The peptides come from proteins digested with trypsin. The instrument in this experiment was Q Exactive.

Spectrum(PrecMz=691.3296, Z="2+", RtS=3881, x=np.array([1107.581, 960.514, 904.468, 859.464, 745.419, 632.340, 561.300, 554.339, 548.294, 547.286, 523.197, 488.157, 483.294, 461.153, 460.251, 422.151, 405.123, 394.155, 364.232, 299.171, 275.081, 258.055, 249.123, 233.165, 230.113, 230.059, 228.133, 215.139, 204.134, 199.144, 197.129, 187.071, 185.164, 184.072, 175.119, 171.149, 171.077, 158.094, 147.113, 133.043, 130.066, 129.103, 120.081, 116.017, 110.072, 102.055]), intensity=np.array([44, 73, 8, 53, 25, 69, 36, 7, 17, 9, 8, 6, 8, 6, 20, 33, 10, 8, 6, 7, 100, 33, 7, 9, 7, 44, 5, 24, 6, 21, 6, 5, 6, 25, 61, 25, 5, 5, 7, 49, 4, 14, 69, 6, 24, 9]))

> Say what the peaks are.
175.119 -> y1, 460.251 -> y4, 561.300 -> y5, 632.340 -> y6, 745.419 -> y7, 859.464 -> y8, 960.514 -> y9, 1107.581 -> y10, 275.081 -> b2, 422.151 -> b3, 523.197 -> b4, 158.094 -> y1-NH3, 258.055 -> b2-NH3, 405.123 -> b3-NH3, 133.043 -> a1, 394.155 -> a3, 228.133 -> int. NL, 230.113 -> int. ATG, 249.123 -> int. FT, 299.171 -> int. NLA, 120.081 -> immonium F

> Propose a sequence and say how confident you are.
C(cam)NFTNLATGLDR
Estimated confidence: firm
Alternatives: none found

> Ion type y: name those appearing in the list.
y1, y4, y5, y6, y7, y8, y9 and y10.

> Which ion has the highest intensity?
Peak at m/z 275.081, assigned b2: the first 2 residues (CN), charge 1+.

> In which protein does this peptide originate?
HI0933 family protein (Pden_1232, A1B1E3), residues 54 to 65.

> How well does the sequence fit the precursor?
Theoretical m/z = 691.3301, thus error = -0.7 ppm.